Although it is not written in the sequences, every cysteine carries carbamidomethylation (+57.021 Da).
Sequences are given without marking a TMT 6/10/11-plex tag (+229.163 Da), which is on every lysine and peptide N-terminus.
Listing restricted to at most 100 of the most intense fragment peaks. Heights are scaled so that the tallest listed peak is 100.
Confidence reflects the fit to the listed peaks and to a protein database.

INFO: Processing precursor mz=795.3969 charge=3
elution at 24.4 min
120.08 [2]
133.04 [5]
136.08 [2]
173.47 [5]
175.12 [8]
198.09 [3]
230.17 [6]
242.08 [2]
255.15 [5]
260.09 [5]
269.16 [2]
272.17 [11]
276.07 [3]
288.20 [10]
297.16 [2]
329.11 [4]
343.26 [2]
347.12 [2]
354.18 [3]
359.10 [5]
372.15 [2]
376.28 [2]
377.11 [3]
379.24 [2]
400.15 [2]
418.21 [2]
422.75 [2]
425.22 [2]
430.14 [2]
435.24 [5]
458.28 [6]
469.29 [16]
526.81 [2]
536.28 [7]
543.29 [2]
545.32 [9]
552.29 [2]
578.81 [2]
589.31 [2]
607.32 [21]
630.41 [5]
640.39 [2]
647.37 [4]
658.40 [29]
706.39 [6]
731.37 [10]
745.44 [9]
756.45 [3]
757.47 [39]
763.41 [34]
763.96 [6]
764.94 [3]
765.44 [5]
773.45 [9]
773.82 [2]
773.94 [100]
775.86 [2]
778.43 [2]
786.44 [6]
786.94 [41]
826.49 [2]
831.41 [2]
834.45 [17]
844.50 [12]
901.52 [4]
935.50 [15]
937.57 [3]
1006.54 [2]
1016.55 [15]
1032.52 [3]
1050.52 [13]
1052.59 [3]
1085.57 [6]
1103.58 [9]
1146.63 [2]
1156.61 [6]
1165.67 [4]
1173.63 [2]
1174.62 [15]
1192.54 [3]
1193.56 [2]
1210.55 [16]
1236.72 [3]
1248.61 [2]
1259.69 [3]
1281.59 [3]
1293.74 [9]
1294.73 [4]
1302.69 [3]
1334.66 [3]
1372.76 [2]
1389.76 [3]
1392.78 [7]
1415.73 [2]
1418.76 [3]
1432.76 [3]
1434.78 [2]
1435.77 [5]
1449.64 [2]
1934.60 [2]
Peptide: LDSIVSGDSACDTAGVATYPR, strong
Modified residues: only the fixed ones; Calculated monoisotopic mass: 2383.1528 Da; Error: +6.7 ppm; Cleavages seen: 20 of 20; Source protein: Pherophorin domain-containing protein (CHLRE_09g389050v5, A0A2K3DDN3); Position in protein: 1882-1902; Species: Chlamydomonas reinhardtii; Measured neutral mass: 2383.169 Da; Residues the ladder does not order: none
Fragment assignments:
y(1) 175.12
y(2) 272.17
y(3) 435.24
y(4) 536.28
y(5) 607.32
y(6) 706.39
y(7) 763.41
y(8) 834.45
y(9) 935.50
y(10) 1050.52
y(11) 1210.55
y(12) 1281.59
b(1) 343.26
b(2) 458.28
b(3) 545.32
b(4) 658.40
b(5) 757.47
b(6) 844.50
b(7) 901.52
b(8) 1016.55
b(9) 1103.58
b(10) 1174.62
b(11) 1334.66
y(2)-NH3 255.15
y(3)-NH3 418.21
y(5)-H2O 589.31
y(10)-H2O 1032.52
y(11)-H2O 1192.54
b(4)-H2O 640.39
b(6)-H2O 826.49
b(9)-H2O 1085.57
b(10)-H2O 1156.61
a(4) 630.41
a(10) 1146.63
internal-SGD-H2O 242.08
internal-SGD 260.09
internal-CD 276.07
internal-CDT-H2O 359.10
internal-CDT 377.11
imm. C(cam) 133.04
imm. Y 136.08
tag ion 230.17

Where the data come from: The biological material was derived from Chlamydomonas reinhardtii. Recorded for this sample: material: extracellular vesicles from culture medium. Proteins were digested with trypsin. Which instrument and fragmentation? Orbitrap Fusion and HCD.